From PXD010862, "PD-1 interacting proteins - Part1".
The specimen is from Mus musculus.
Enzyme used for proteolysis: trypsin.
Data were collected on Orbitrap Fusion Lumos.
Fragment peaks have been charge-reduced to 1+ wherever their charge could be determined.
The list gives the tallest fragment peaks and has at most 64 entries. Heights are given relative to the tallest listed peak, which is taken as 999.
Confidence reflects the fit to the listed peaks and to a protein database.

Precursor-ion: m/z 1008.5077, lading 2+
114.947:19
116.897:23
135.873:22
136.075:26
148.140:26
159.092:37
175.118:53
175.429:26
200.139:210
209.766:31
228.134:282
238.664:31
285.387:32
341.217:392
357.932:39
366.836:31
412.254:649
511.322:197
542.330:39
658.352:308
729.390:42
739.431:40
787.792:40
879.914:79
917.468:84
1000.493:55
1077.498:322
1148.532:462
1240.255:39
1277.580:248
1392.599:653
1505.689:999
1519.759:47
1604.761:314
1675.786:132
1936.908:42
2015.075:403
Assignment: [Carbamidomethyl]-GILAVLDEAC[Carbamidomethyl]STAGPITDR [moderate]
Observed mass: 2015.001 Da
Explained peaks:
175.118 y1
200.139 a2
228.134 b2
341.217 b3
412.254 b4
511.322 b5
658.352 y6
729.390 y7
739.431 b7
917.468 y9
1077.498 y10
1148.532 y11
1277.580 y12
1392.599 y13
1505.689 y14
1604.761 y15
1675.786 y16